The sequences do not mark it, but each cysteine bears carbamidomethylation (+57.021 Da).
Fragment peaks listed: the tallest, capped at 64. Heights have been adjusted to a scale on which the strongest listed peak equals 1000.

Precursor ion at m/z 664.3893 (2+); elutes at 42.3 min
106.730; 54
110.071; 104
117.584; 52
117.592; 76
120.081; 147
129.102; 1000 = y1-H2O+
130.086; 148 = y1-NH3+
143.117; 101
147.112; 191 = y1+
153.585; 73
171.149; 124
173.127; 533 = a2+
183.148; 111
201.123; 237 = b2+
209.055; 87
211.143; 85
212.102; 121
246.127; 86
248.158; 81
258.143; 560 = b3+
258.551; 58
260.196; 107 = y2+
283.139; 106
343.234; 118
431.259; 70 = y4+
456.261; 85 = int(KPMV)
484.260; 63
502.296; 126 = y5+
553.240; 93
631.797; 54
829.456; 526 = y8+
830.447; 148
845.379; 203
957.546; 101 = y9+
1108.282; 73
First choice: SIGLKPMVAGNLK
Conf.: confident
Monoisotopic mass: 1326.7693 Da
Mass error: -4.0 ppm
Bond coverage: 8 of 12
Protein match: Oxidoreductase domain protein (NITMOv2_3407, A0A0K2GG17)
Taxon: Nitrospira moscoviensis

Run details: Sample source (organism): Nitrospira moscoviensis. Recorded for this sample: run type: fraction series; strain: M-1; genome: NZ_CP011801.1; material: cells; medium: NOB mineral salts medium with nitrite; setting: membrane bioreactor, steady state; extract: soluble protein fraction, high pH reversed-phase fractionated; fraction: high pH fraction 6. The enzyme used for digestion was trypsin. Acquisition was done on Q Exactive.